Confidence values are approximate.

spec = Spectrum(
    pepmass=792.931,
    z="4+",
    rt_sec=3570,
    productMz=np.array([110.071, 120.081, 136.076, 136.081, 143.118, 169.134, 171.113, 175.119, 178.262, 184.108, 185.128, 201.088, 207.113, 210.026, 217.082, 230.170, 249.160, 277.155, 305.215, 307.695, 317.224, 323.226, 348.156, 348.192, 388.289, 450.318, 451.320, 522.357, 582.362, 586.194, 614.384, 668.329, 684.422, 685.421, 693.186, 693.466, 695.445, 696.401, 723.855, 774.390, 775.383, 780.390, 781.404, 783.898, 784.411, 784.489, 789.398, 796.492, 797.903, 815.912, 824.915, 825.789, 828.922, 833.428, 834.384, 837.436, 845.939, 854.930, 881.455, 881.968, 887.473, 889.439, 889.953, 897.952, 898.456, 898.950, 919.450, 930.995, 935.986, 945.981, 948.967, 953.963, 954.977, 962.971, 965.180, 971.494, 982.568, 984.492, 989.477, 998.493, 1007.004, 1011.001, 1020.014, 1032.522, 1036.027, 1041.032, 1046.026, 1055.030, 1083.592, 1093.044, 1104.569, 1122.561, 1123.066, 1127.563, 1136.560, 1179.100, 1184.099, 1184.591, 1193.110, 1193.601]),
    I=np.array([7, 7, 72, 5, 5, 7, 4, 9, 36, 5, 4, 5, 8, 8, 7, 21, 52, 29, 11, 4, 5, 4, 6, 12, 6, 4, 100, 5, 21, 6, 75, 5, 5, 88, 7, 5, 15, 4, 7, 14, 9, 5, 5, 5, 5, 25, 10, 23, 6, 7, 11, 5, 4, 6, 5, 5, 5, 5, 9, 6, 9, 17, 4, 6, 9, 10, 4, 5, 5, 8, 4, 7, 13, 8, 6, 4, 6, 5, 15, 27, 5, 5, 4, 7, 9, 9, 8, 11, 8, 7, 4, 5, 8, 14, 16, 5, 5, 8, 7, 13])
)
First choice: YLAEFATGNDRK[TMTpro]EAAENSLVAYK[TMTpro] [99%]
Matched intensity: 49%; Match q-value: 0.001; Protein: 14-3-3 protein epsilon (Ywhae, P62259); Organism: Mus musculus; Neutral mass: 3167.695 Da; Stretches of unproven order: Y1-L2, E4-A14, A15-E16
Assigned peaks: y1 = 451.320, y3 = 685.421, y2 = 614.384, immonium Y = 136.076, a2 = 249.160, b2 = 277.155, y4 = 784.489, b18++ = 1136.560, b18-H2O++ = 1127.563, b19++ isotope = 1193.601, b3 = 348.192, intact tag = 305.215, b16++ = 1036.027, b19-NH3++ = 1184.591, immonium F = 120.081, b17++ = 1093.044, b19++ = 1193.110, int(AEF) = 348.156, b14++ = 935.986, int(AE) = 201.088, b19-H2O++ = 1184.099, int(VA-CO) = 143.118, int(VA) = 171.113, y2++ = 307.695, int(LA) = 185.128

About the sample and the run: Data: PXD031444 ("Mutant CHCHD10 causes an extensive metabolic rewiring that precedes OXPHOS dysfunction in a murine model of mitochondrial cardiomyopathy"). Species: Mus musculus. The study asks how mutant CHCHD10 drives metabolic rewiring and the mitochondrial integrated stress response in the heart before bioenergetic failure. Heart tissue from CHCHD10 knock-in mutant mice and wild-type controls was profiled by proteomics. Sample conditions: material: heart. Protein cleavage by trypsin. The fragmentation method was HCD, and the measurements were made on Orbitrap Fusion Lumos.